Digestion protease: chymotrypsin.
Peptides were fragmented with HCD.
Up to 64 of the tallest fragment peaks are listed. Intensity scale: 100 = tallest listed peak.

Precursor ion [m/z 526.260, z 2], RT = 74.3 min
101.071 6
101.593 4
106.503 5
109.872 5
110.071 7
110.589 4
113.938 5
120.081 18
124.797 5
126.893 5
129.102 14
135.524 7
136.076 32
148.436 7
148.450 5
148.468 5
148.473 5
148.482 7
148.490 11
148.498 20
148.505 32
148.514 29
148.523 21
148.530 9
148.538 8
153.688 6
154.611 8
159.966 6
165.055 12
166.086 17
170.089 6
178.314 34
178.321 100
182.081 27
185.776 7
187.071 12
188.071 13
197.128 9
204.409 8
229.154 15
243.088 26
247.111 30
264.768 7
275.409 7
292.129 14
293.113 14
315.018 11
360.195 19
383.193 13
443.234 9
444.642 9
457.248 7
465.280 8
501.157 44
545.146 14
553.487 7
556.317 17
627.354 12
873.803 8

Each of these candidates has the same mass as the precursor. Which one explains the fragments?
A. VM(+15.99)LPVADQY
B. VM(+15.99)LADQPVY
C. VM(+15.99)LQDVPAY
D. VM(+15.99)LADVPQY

A: VM(+15.99)LPVADQY.

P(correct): 0.99
Fragment ions:
101.071 → imm. Q
136.076 → imm. Y
182.081 → y1
247.111 → b2
292.129 → y2-H2O
293.113 → y2-NH3
360.195 → b3
457.248 → b4
556.317 → b5
627.354 → b6